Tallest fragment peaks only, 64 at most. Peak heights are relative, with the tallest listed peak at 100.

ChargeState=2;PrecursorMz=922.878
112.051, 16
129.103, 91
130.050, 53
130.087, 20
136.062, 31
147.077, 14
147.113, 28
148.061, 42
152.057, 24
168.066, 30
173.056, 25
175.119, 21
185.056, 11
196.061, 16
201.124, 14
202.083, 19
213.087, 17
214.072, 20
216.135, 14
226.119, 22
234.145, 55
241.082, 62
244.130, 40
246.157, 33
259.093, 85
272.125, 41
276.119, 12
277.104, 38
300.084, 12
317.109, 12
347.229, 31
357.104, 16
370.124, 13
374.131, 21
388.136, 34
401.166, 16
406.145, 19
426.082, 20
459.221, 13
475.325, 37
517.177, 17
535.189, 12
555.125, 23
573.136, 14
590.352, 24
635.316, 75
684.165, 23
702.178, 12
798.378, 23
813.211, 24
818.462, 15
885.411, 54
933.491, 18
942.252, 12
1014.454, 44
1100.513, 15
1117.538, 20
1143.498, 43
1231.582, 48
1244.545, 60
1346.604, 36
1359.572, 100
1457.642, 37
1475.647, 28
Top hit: DGVEDNS[Phospho]DDDLDKLSK
Reliability: confident
PTMs: phosphorylation on S7
Chemical formula: C70H114N19O37P
Calculated mass: 1843.7361 Da
Matched intensity: 31%
Cleavages seen: 10 of 15
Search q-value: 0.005
Assigned peaks:
- y1-H2O, 129.103
- y1-NH3, 130.087
- y1, 147.113
- b2, 173.056
- y2-H2O, 216.135
- y2, 234.145
- a3, 244.130
- b3, 272.125
- y3, 347.229
- b4, 401.166
- y4, 475.325
- y5, 590.352
- y7, 818.462
- y8, 933.491
- y10-H3PO4, 1117.538
- y11-H3PO4, 1231.582
- y12-H3PO4, 1346.604
- y13-H3PO4, 1475.647

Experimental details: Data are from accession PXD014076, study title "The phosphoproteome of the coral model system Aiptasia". In terms of species, the sample is from Exaiptasia diaphana. Sample details: material: whole anemones; extract: TiO2 phosphopeptide enrichment after high pH fractionation. The protease here was trypsin. Fragment m/z values are singly charged equivalents where a charge could be assigned, and as recorded otherwise.